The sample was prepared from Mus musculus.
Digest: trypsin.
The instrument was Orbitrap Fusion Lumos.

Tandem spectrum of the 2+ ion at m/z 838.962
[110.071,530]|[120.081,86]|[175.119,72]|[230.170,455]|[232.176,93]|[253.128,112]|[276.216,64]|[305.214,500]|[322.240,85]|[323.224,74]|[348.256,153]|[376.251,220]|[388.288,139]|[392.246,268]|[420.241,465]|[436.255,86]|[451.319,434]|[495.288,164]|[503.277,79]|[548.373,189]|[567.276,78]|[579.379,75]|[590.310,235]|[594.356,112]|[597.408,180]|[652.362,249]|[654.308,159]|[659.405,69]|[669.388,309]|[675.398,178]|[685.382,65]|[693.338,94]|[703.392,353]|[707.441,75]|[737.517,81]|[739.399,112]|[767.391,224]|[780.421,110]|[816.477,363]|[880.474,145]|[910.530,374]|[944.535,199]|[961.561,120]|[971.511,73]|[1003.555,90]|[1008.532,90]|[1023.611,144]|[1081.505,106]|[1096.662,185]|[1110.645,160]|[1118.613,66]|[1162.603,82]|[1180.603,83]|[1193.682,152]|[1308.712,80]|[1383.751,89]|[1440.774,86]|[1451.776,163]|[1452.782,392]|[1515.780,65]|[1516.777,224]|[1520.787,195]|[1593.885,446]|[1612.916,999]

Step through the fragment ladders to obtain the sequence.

A neutral mass of 1675.909 Da follows from the precursor at m/z 838.962 with charge 2+.

y series, read from the C-terminus, starting from water plus a proton (19.018):
y1 451.319: +432.301 = K(+304.21)
y ion 669.388: +218.069 = tentatively A + M(+15.99), or M + S, order unknown
y ion 910.530: +241.142 = tentatively L/I + Q, order unknown
y ion 1023.611: +113.081 = L/I
y ion 1110.645: +87.034 = S
From the end of the y ladder to the whole peptide (MH+): 566.27 = tentatively D + M(+15.99), or M + M, after taking off the terminal +304.21, order unknown

Start at 1.007 (a proton) and follow the b series from the N-terminus:
b1 420.241: +419.234 = D with the terminal +304.21
b2 567.276: +147.035 = M(+15.99)
b3 654.308: +87.032 = S
b4 767.391: +113.083 = L/I
b5 880.474: +113.083 = L/I
b6 1008.532: +128.058 = Q
The last b ion falls 650.37 short of MH+ minus water, which corresponds to a gap, left open

Together the steps give (+304.21)-DM(+15.99)SLLQ[218.069]K(+304.21), with each open stretch written as its mass. Any L could be I.

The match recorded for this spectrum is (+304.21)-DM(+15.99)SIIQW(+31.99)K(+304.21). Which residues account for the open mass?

W(+31.99) weighs 218.069, for the gap of 218.069.
Total: 1675.910 Da calculated, 1675.909 Da from the precursor.

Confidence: highly likely
Peak annotations: 305.214 = cleaved tag; 392.246 = a1; 420.241 = b1; 451.319 = y1; 503.277 = b2-CH4SO; 567.276 = b2; 590.310 = b3-CH4SO; 652.362 = y2-NH3; 654.308 = b3; 669.388 = y2; 703.392 = b4-CH4SO; 739.399 = a4; 767.391 = b4; 780.421 = y3-NH3; 816.477 = b5-CH4SO; 880.474 = b5; 910.530 = y4; 944.535 = b6-CH4SO; 1008.532 = b6; 1023.611 = y5; 1110.645 = y6; 1162.603 = b7-CH4SO; 1193.682 = y7-CH4SO